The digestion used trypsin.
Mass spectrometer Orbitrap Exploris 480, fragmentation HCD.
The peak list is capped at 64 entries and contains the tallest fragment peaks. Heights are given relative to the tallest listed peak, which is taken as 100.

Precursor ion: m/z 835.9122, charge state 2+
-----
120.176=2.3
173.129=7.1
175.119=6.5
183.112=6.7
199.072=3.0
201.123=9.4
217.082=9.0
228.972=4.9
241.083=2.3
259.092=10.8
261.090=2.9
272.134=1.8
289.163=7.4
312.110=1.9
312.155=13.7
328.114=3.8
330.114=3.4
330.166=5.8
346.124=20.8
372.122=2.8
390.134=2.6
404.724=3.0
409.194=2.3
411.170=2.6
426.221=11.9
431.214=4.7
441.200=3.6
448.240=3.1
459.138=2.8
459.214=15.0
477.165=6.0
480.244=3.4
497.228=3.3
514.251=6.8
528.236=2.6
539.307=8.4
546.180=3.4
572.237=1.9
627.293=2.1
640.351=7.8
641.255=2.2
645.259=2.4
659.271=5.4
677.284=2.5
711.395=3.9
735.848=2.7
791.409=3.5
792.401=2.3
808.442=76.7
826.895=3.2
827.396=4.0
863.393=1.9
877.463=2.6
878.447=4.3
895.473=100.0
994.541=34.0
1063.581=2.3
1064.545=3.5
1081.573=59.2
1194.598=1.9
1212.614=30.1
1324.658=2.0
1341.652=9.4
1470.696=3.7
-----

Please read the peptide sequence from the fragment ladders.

The uncharged mass of the precursor at m/z 835.9122 (2+) is 1669.810 Da.

y ions, from the C-terminus, starting at water plus a proton (19.018):
y1 175.119: +156.101 = R
y2 289.163: +114.044 = N
y3 426.221: +137.058 = H
y4 539.307: +113.086 = L/I
y5 640.351: +101.044 = T
y6 711.395: +71.044 = A
y7 808.442: +97.047 = P
y8 895.473: +87.031 = S
y9 994.541: +99.068 = V
y10 1081.573: +87.032 = S
y11 1212.614: +131.041 = M
y12 1341.652: +129.038 = E
y13 1470.696: +129.044 = E
Final y -> MH+: 200.12 = a gap that may be L/I + S, or T + V (this step gives no order)

Starting from a proton (1.007), the b series reads from the N-terminus:
b2 201.123: +200.116 = a gap that may be L/I + S, or T + V (this step gives no order)
b3 330.166: +129.043 = E
b4 459.214: +129.048 = E
b6 677.284: +218.070 = a gap that may be A + M(+15.99), or M + S (this step gives no order)
b8 863.393: +186.109 = a gap that may be S + V (this step gives no order)

Sequence with mass gaps: [gap 200.116]EEMSVSPATLHNR. Any L could be I.

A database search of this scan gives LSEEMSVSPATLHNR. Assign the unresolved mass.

Gap 200.116 -> LS (200.116)
Peptide mass: 1669.809 Da (calculated).

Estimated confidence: very high
Peak assignments: [(173.129, "a2"), (175.119, "y1"), (183.112, "b2-H2O"), (199.072, "int(SE-H2O)"), (201.123, "b2"), (217.082, "int(SE)"), (241.083, "int(EE-H2O)"), (259.092, "int(EE)"), (261.090, "int(EM)"), (272.134, "y2-NH3"), (289.163, "y2"), (312.155, "b3-H2O"), (328.114, "int(SEE-H2O)"), (330.166, "b3"), (346.124, "int(SEE)"), (372.122, "int(EEM-H2O)"), (390.134, "int(EEM)"), (404.724, "y7(2+)"), (409.194, "y3-NH3"), (426.221, "y3"), (431.214, "a4"), (441.200, "b4-H2O"), (448.240, "y8(2+)"), (459.214, "b4"), (477.165, "int(SEEM)"), (539.307, "y4"), (572.237, "b5-H2O"), (640.351, "y5"), (659.271, "b6-H2O"), (677.284, "b6"), (711.395, "y6"), (735.848, "y13(2+)"), (791.409, "y7-NH3"), (808.442, "y7"), (826.895, "precursor-H2O(2+)"), (827.396, "precursor-NH3(2+)"), (863.393, "b8"), (877.463, "y8-H2O"), (878.447, "y8-NH3"), (895.473, "y8"), (994.541, "y9"), (1064.545, "y10-NH3"), (1081.573, "y10"), (1194.598, "y11-H2O"), (1212.614, "y11"), (1341.652, "y12"), (1470.696, "y13")]